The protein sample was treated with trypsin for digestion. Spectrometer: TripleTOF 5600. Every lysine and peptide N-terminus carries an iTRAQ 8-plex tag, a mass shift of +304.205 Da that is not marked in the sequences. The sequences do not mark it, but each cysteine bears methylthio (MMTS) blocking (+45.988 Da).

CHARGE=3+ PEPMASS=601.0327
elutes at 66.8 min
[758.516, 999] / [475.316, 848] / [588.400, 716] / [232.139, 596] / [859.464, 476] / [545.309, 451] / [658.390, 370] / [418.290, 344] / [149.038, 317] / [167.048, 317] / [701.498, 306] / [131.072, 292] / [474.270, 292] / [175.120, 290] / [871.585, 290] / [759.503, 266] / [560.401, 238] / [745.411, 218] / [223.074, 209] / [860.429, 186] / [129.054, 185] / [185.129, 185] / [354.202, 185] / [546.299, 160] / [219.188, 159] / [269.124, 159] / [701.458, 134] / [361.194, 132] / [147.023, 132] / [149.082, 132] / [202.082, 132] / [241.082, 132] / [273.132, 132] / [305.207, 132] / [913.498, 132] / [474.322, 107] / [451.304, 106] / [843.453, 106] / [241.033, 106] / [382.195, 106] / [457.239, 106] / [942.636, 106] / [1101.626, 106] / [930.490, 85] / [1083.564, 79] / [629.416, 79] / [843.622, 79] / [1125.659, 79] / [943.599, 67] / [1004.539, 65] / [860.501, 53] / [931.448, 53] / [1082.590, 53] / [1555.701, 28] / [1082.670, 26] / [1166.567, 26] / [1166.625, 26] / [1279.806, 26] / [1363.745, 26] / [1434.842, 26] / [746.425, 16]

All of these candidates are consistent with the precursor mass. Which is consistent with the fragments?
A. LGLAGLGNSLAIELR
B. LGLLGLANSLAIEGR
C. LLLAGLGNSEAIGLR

Candidate B, LGLLGLANSLAIEGR. Compare the matched b and y ions: 4 for A, 15 for B and 6 for C.

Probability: 0.99
Explained peaks:
y1: 175.12
internal-LA: 185.13
internal-NS: 202.08
y2: 232.14
b1: 418.29
y4-NH3: 457.24
y4: 474.27
b2: 475.32
y5: 545.31
a3: 560.40
b3: 588.40
y6: 658.39
b4: 701.50
y7: 745.41
b5: 758.52
y8: 859.46
b6: 871.59
y9: 930.49
b7: 942.64
y11-H2O: 1082.59
y11-NH3: 1083.56